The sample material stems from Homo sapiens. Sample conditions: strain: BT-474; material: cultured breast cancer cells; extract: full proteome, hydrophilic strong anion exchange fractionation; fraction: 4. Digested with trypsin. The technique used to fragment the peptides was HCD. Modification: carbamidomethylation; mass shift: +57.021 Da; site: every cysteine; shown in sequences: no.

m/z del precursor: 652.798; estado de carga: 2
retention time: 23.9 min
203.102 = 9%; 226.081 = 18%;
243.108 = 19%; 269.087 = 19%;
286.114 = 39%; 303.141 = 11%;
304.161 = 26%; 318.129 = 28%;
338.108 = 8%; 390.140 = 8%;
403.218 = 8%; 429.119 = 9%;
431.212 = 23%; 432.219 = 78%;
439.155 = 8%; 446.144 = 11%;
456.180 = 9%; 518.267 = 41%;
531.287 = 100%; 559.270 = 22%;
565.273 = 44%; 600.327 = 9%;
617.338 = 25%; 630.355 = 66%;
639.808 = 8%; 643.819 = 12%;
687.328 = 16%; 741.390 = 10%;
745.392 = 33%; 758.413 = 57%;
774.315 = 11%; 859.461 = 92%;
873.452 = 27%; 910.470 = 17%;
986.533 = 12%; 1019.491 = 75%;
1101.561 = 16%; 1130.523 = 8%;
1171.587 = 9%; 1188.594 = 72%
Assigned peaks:
y2: 304.161
y3: 432.219
y4: 531.287
y5: 630.355
y6: 758.413
y7: 859.461
y8: 1019.491
b2: 286.114
b3: 446.144
b6: 774.315
y6-NH3: 741.390
y9-NH3: 1130.523
y9-H2O++: 565.273
b2-NH3: 269.087
b3-NH3: 429.119
int. QCT: 390.140
Sequence: [Carbamyl]-NQCTQVVQER [probable]
Modifications: carbamylation on the N-terminus
Formula: C50H85N19O20S
Monoisotopic mass: 1303.5939 Da
Explained intensity: 59%
Precursor neutral mass: 1303.581 Da